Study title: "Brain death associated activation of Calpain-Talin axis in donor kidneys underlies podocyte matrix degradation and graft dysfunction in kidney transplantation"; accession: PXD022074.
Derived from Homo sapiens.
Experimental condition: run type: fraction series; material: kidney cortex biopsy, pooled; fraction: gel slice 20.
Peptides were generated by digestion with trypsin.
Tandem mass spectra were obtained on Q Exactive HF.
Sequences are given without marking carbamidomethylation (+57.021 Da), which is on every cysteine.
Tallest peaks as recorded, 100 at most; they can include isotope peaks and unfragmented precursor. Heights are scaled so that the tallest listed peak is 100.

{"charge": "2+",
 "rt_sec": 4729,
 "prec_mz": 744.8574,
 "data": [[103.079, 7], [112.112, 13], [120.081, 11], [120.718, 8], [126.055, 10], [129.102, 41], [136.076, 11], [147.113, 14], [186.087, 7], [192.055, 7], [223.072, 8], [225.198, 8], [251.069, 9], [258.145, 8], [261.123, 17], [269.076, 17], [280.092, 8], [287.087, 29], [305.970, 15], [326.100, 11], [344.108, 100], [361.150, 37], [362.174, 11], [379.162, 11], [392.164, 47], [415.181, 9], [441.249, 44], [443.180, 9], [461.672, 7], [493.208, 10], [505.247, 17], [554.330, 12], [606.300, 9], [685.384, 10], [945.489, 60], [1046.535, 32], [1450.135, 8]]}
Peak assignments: y1+ = 147.113, y3+ = 441.249, y4+ = 554.330, y7+ = 945.489, y8+ = 1046.535, b2+ = 287.087, b3+ = 344.108, b4+ = 443.180, y1-H2O+ = 129.102, b2-H2O+ = 269.076, b3-H2O+ = 326.100, a4+ = 415.181, GVT internal = 258.145, PY internal = 261.123, PYM internal = 392.164, TPYM internal = 493.208, PYMI internal = 505.247, immonium F = 120.081, immonium Y = 136.076
Ranked matches:
1) (+42.01)-EDGVTPYMIFFK (prob. 80%)
2) anything else (prob. 20%)
Precursor neutral mass: 1487.700 Da